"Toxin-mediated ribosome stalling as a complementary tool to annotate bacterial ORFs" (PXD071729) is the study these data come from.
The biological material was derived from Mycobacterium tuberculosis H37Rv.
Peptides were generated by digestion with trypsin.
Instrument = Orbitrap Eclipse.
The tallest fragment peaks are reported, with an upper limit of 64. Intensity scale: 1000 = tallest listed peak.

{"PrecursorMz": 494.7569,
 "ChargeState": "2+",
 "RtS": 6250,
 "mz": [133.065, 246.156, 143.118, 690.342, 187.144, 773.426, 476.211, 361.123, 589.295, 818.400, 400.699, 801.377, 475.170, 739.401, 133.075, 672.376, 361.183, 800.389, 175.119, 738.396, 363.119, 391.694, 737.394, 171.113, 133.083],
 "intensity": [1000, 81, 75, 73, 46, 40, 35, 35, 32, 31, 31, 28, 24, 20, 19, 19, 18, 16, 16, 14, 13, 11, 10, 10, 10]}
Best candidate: GIQTLDDAR
Posterior probability: 99%
Chemical formula: C40H69N13O16; Theoretical neutral mass: 987.4985 Da; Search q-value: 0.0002; Source protein: Putative L-lactate dehydrogenase (lldD, P9WND5); Protein positions: 278-286; Taxon: Mycobacterium tuberculosis
Annotated peaks: 143.118: a2; 171.113: b2; 175.119: y1; 246.156: y2; 361.183: y3; 400.699: y7-H2O^2; 476.211: y4; 589.295: y5; 690.342: y6; 800.389: y7-H2O; 801.377: y7-NH3; 818.400: y7